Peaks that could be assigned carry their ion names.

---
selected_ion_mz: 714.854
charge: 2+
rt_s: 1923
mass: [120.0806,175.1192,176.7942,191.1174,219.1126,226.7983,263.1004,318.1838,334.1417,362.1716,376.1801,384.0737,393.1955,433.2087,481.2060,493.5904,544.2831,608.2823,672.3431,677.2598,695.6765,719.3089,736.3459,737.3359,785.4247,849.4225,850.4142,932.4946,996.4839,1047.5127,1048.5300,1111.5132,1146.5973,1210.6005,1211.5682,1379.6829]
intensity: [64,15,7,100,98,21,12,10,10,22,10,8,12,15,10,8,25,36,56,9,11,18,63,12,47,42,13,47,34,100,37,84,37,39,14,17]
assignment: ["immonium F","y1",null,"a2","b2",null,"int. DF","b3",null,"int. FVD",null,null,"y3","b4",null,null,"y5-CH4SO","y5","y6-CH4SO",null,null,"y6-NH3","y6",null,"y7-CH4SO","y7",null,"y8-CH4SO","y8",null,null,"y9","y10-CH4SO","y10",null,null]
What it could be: {"AFVDFLQNTAM(ox)R": "almost certain"}
PTMs: oxidation on M11; Monoisotopic mass: 1427.6867 Da; Share of listed intensity explained: 75%; Bonds covered: 8 of 11; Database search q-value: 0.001; Observed mass: 1427.693 Da; Order not fixed by the main ion series: A1-F2, N8-T9, A10-M11

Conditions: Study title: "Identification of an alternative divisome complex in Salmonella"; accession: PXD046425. Biological source: Salmonella enterica subsp. enterica serovar Typhimurium str. SL1344. Recorded for this sample: strain: SL1344; material: membrane protein pull-down; genotype: deletion of PBP3SAL; medium: LB pH 4.6; time: mid-exponential phase; extract: NP-40 solubilised membrane proteins. Digestion of the proteins employed trypsin. Instrument = Orbitrap Exploris 240.